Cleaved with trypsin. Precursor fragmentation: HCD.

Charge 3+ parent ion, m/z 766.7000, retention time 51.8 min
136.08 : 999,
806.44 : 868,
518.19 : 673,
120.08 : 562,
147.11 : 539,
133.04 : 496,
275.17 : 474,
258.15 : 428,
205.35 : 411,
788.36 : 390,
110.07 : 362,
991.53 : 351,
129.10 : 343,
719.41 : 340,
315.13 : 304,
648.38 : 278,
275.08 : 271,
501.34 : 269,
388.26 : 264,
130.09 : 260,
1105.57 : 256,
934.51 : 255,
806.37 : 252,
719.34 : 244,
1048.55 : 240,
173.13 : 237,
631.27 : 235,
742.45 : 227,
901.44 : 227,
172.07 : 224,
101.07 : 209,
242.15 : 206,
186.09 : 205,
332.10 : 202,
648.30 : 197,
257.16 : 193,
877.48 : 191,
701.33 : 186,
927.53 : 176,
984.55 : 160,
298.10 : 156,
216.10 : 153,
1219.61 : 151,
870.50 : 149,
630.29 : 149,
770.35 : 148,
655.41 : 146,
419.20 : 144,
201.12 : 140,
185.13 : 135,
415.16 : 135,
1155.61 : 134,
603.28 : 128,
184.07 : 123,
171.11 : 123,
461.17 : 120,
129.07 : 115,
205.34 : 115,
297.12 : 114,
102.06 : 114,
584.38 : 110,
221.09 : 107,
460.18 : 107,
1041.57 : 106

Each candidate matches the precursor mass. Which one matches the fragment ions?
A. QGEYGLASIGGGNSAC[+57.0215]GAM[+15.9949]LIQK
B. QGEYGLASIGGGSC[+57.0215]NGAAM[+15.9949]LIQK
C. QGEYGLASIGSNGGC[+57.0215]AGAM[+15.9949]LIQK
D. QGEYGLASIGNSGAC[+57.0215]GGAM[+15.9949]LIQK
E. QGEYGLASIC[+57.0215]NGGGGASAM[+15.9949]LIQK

The answer is E. Number of matched b and y ions: 11 for A, 11 for B, 11 for C, 11 for D and 18 for E.

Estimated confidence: 0.99
Fragment annotation:
Y immonium: 136.08
y7: 806.44
b5-NH3: 518.19
y1: 147.11
C(cam) immonium: 133.04
y2: 275.17
y2-NH3: 258.15
b8-H2O: 788.36
y10: 991.53
y1-H2O: 129.10
y6: 719.41
b3: 315.13
y5: 648.38
int. C[+57.0215]N: 275.08
y4: 501.34
y3: 388.26
y1-NH3: 130.09
y12: 1105.57
y9: 934.51
b8: 806.37
b7: 719.34
y11: 1048.55
int. SI-CO: 173.13
b6-NH3: 631.27
y7-CH4SO: 742.45
b9-H2O: 901.44
int. NG: 172.07
a1: 101.07
int. IQ: 242.15
b2: 186.09
int. C[+57.0215]NG: 332.10
b6: 648.30
y2-H2O: 257.16
y8: 877.48
b7-H2O: 701.33
y10-CH4SO: 927.53
y11-CH4SO: 984.55
b3-NH3: 298.10
int. GAS: 216.10
y13: 1219.61
y9-CH4SO: 870.50
b6-H2O: 630.29
y6-CH4SO: 655.41
int. SAM[+15.9949]L: 419.20
int. SI: 201.12
int. LA: 185.13
y13-CH4SO: 1155.61
int. GL: 171.11
b4-NH3: 461.17
int. GA: 129.07
b3-H2O: 297.12
E immonium: 102.06
y5-CH4SO: 584.38
int. YG: 221.09
b4-H2O: 460.18
y12-CH4SO: 1041.57